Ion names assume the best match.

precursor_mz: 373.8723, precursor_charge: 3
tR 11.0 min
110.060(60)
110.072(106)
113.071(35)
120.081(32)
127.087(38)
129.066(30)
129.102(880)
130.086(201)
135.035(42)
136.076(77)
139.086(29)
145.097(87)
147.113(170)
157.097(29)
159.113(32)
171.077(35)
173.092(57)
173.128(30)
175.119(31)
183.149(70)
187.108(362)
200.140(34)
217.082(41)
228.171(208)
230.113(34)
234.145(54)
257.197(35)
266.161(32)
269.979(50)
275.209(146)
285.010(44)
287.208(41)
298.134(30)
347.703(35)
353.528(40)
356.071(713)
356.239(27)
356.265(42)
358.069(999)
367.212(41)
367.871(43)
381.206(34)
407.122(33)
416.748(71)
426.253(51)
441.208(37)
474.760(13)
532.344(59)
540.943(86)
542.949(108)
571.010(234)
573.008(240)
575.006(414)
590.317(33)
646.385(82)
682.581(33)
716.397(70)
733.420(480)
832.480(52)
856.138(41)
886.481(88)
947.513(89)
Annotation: 147.113 y1; 275.209 y2; 532.344 y5; 646.385 y6; 733.420 y7; 367.212 y7++; 832.480 y8; 416.748 y8++; 947.513 y9; 173.092 b2; 129.102 y1-H2O; 130.086 y1-NH3; 257.197 y2-H2O; 356.265 y3-H2O; 716.397 y7-NH3; 145.097 a2; 367.871 prec-H2O+++
Peptide call: ATDVSNGTVKK
Probability: 0.99
Alternatives: none
Mods: none; Elemental formula: C46H82N14O18; Calculated mass: 1118.5932 Da; Precursor error: +1.7 ppm; Bonds covered: 7 of 10; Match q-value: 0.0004; Neutral mass: 1118.595 Da

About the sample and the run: The sample was taken from Homo sapiens. Protease: none. The data come from Orbitrap Ascend.